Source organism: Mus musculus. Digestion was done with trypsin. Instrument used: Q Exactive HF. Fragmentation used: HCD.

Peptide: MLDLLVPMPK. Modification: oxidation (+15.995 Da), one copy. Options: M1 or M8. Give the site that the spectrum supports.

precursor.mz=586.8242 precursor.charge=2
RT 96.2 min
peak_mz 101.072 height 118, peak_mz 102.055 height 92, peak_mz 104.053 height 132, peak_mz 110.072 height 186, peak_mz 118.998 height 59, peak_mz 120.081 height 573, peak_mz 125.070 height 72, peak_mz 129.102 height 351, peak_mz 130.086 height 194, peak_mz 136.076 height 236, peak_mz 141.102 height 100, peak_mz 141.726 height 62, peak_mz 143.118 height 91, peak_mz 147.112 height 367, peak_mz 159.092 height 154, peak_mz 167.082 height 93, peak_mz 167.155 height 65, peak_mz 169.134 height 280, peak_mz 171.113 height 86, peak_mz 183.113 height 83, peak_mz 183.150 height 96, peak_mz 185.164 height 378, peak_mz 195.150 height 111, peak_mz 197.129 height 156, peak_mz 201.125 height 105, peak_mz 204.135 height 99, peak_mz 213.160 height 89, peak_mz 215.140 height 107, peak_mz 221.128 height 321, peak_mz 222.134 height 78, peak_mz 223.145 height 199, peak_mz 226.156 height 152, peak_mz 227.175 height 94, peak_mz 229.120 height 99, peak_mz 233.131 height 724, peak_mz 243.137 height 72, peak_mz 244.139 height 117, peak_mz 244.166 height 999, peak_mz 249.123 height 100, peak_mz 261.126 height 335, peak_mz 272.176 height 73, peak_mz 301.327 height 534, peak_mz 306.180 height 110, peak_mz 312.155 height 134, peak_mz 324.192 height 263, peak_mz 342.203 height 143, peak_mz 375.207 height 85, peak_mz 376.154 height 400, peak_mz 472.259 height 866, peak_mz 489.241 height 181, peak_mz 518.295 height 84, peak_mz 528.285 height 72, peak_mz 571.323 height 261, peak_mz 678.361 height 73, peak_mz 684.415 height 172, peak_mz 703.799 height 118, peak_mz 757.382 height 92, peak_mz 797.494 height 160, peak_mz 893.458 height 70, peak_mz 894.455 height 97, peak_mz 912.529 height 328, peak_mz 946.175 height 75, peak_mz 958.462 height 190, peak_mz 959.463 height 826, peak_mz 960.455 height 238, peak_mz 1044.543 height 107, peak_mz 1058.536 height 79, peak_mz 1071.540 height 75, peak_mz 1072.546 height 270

With the modification at M1, the peptide reads M[Oxidation]LDLLVPMPK. b2 at 261.126, b3 at 376.154 and y4 at 472.259 can be explained by M1 but not by M8.

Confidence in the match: 99%
Assigned peaks: 104.053 imm M; 129.102 y1-H2O; 130.086 y1-NH3; 147.112 y1; 197.129 b2-CH4SO; 226.156 y2-H2O; 233.131 a2; 244.166 y2; 261.126 b2; 312.155 b3-CH4SO; 342.203 int. LDL; 375.207 y3; 376.154 b3; 472.259 y4; 489.241 b4; 571.323 y5; 684.415 y6; 797.494 y7; 912.529 y8